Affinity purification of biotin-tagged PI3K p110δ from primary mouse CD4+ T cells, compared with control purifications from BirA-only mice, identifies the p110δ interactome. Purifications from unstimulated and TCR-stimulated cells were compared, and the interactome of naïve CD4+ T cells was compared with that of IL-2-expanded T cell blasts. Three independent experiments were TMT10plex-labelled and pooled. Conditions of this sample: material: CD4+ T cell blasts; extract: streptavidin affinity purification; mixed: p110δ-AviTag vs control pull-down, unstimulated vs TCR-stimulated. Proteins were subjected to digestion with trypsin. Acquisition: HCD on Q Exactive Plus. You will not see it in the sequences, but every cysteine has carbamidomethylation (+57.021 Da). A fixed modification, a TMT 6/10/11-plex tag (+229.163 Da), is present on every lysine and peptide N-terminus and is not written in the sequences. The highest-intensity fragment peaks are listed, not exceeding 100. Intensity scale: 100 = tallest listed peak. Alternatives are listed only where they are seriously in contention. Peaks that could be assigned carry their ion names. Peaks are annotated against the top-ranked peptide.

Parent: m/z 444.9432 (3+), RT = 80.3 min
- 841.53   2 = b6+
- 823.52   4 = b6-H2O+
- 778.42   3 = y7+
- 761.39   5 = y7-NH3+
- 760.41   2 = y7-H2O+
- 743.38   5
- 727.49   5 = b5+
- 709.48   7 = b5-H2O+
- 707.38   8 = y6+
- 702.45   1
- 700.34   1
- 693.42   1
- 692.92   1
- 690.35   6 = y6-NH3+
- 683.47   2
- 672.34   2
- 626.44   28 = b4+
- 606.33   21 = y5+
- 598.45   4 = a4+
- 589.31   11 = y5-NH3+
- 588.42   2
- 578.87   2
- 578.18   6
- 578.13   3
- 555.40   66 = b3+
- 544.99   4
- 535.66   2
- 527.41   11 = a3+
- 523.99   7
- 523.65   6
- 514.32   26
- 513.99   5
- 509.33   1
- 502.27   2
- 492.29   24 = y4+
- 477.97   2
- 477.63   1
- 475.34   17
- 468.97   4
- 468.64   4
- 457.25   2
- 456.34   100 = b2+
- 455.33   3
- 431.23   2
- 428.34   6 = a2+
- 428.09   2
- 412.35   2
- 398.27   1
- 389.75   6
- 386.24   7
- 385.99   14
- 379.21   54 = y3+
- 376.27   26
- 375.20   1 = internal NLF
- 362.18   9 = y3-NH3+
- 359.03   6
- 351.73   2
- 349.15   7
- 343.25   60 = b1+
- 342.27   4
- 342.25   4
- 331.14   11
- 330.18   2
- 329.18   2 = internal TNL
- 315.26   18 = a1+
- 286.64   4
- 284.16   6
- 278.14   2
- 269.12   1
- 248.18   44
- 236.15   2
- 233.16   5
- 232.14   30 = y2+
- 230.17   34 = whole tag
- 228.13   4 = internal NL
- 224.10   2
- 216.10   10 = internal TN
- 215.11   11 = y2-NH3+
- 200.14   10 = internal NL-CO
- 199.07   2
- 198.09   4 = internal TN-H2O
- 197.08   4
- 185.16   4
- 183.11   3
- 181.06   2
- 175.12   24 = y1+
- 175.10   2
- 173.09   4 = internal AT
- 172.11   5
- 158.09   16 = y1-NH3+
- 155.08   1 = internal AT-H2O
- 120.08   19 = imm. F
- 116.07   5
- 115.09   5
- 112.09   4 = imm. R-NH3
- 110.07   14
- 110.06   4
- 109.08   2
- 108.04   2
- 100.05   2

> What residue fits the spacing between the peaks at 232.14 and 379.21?
A residue mass of 147.07, that of phenylalanine (F), matches the observed gap of 147.07.

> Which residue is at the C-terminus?
Arginine, R.

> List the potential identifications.
ILVATNLFGR (confident, 99%)

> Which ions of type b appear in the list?
b1, b2, b3, b4, b5 and b6.

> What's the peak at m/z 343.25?
Assignment for m/z 343.25: b1+, i.e. the first residue (I), charge 1+.

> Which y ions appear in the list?
y1, y2, y3, y4, y5, y6 and y7.

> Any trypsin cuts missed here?
None present.